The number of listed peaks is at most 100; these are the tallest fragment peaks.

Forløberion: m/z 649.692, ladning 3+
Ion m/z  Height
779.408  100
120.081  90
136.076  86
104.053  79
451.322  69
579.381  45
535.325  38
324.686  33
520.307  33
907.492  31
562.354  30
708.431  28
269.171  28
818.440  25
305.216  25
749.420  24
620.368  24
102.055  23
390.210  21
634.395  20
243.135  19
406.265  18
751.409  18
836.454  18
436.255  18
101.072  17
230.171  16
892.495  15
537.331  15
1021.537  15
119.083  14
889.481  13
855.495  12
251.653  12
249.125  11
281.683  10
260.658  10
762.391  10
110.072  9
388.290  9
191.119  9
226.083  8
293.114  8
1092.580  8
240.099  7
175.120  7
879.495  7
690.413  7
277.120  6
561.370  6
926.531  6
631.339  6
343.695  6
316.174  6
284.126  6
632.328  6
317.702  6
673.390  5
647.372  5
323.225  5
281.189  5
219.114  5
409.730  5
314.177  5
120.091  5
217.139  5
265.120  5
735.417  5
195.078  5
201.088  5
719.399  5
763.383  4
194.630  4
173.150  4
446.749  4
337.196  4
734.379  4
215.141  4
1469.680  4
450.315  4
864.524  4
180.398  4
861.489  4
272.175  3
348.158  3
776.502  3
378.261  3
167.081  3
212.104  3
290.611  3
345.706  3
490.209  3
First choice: [TMTpro]-TNQMLEAFEQK[TMTpro] - very strong
Elemental formula: C73[13C]14H141N17[15N]4O26S
Cleavages seen: 9 of 10
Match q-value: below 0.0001
Protein match: N-acetylneuraminate lyase (Npl, Q9DCJ9)
Protein positions: 227-237
Organism: Mus musculus
Observed mass: 1946.054 Da
Residues the ladder does not order: Q3-M4
Interpreted peaks:
mz,ion
779.408,b4
120.081,F immonium
104.053,M immonium
451.322,y1
579.381,y2
520.307,b2
562.354,y2-NH3
708.431,y3
305.216,whole tag
620.368,a3
102.055,E immonium
243.135,LE internal
406.265,b1
751.409,a4
101.072,Q immonium
892.495,b5
1021.537,b6
855.495,y4
249.125,FE-CO internal
281.683,y2-NH3(2+)
762.391,b4-NH3
191.119,AF-CO internal
1092.580,b7
690.413,y3-H2O
277.120,FE internal
561.370,y2-H2O
926.531,y5
631.339,b3-NH3
219.114,AF internal
201.088,EA internal
215.141,LE-CO internal
348.158,EAF internal

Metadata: Sample: Mus musculus. Conditions of this sample: material: medial prefrontal cortex. Cleavage enzyme: trypsin. The instrument used was Orbitrap Fusion Lumos.